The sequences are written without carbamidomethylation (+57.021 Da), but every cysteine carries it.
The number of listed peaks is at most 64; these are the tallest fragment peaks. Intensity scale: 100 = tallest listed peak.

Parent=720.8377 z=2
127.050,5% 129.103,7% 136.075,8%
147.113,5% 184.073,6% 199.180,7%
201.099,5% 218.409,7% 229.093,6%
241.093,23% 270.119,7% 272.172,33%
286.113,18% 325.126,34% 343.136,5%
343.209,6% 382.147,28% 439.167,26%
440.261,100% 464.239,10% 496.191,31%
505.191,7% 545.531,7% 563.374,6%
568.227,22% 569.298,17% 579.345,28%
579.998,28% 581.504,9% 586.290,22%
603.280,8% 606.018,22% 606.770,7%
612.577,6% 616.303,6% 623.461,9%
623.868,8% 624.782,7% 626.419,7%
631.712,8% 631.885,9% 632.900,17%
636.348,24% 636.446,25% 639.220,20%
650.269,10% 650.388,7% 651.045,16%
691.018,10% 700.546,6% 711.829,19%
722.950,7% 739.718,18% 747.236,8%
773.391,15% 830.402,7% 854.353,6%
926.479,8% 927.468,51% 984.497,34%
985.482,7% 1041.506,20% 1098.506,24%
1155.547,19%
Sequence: GGGGGGGGGPGGFQ(deam)PAPR
Assignment confidence: very strong
Elemental formula: C60H89N21O21
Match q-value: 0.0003
Neutral mass: 1439.661 Da
Fragment assignments:
a4: 201.099
b4: 229.093
y2: 272.172
b5: 286.113
b6-H2O: 325.126
b6: 343.136
y3: 343.209
b7-H2O: 382.147
b8-H2O: 439.167
y4: 440.261
y9++: 464.239
b9-H2O: 496.191
y5: 569.298
b11-H2O: 650.269
p-H2O++: 711.829
y7: 773.391
y8: 830.402
b13-H2O: 854.353
y9: 927.468
y10: 984.497
y11: 1041.506
y13: 1155.547

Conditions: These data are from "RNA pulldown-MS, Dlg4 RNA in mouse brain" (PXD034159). Sample species: Mus musculus. Experimental condition: material: brain lysate; extract: RNA pulldown eluate (biotin elution). Proteolysis: trypsin. MS/MS acquired on Q Exactive HF.